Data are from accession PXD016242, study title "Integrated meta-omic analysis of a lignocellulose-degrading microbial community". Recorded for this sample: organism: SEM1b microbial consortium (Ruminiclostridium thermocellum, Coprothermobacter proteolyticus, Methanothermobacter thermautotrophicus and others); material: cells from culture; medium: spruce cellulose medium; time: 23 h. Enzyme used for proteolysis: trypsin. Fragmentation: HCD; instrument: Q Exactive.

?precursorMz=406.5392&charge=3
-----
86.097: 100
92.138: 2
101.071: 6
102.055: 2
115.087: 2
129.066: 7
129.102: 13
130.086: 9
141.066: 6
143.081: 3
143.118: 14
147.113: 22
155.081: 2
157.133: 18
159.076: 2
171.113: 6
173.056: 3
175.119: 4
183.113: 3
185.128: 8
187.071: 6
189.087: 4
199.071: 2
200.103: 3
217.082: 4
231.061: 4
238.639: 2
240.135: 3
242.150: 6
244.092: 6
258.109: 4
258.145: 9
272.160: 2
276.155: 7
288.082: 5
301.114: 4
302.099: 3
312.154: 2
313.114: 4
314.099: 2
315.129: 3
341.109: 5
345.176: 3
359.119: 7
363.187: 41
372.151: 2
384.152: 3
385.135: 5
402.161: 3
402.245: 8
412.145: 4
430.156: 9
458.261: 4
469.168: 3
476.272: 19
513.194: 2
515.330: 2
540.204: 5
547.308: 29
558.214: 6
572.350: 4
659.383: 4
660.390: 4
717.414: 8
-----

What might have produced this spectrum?
AGDDAAGLAISEK, confident, 99%

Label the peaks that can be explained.
imm L/I = 86.097 | a2 = 101.071 | imm E = 102.055 | internal AA-CO = 115.087 | b2 = 129.066 | y1-H2O = 129.102 | y1-NH3 = 130.086 | internal AA = 143.081 | internal GL-CO = 143.118 | y1 = 147.113 | internal LA-CO = 157.133 | internal DA-CO = 159.076 | internal GL = 171.113 | internal GD = 173.056 | internal LA = 185.128 | internal DA = 187.071 | internal SE-CO = 189.087 | internal SE-H2O = 199.071 | internal AAG = 200.103 | internal SE = 217.082 | internal DD = 231.061 | y4^2+ = 238.639 | internal AGL = 242.150 | b3 = 244.092 | internal DAA = 258.109 | y2-H2O = 258.145 | internal AIS = 272.160 | y2 = 276.155 | internal GDD = 288.082 | internal DDA = 302.099 | internal DAAG = 315.129 | b4-H2O = 341.109 | y3-H2O = 345.176 | b4 = 359.119 | y3 = 363.187 | a5 = 402.161 | b5-H2O = 412.145 | b5 = 430.156 | y4-H2O = 458.261 | y4 = 476.272 | b7-H2O = 540.204 | y5 = 547.308 | b7 = 558.214 | y6 = 660.390 | y7 = 717.414

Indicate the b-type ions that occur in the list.
b2, b3, b4, b5 and b7.

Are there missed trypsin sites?
Count: 0.